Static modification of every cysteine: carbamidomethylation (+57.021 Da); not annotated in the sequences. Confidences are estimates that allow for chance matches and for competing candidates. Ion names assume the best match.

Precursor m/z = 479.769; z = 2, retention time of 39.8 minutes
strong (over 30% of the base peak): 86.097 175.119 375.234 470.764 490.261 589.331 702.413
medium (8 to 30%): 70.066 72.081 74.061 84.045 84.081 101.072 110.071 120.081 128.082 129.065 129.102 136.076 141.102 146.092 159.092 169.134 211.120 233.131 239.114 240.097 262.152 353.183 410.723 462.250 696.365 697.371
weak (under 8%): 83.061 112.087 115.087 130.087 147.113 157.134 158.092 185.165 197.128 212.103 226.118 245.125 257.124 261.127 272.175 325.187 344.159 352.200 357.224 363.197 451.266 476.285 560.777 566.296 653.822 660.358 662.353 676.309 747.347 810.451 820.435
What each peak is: 86.097 [imm(L/I)] | 589.331 [y5] | 175.119 [y1] | 375.234 [y3] | 490.261 [y4] | 702.413 [y6] | 470.764 [p-H2O++] | 72.081 [imm(V)] | 240.097 [b2-NH3] | 239.114 [b2-H2O] | 84.045 [imm(Q-NH3)] | 101.072 [a1] | 353.183 [b3-NH3] | 262.152 [y2] | 245.125 [y2-NH3] | 158.092 [y1-NH3] | 257.124 [b2] | 566.296 [b5-H2O] | 112.087 [imm(R-NH3)] | 352.200 [b3-H2O] | 357.224 [y3-H2O] | 451.266 [b4-H2O]
Putative peptide: QQIVDLSR
Confidence: high
Runners-up: none
Cleavages seen: 6 of 7 | Precursor neutral mass: 957.523 Da | Order not shown by the fragments: none

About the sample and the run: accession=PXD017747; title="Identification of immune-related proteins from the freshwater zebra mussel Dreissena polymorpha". Sample organism: Dreissena polymorpha. The sample was digested using trypsin. Acquired on Q Exactive HF.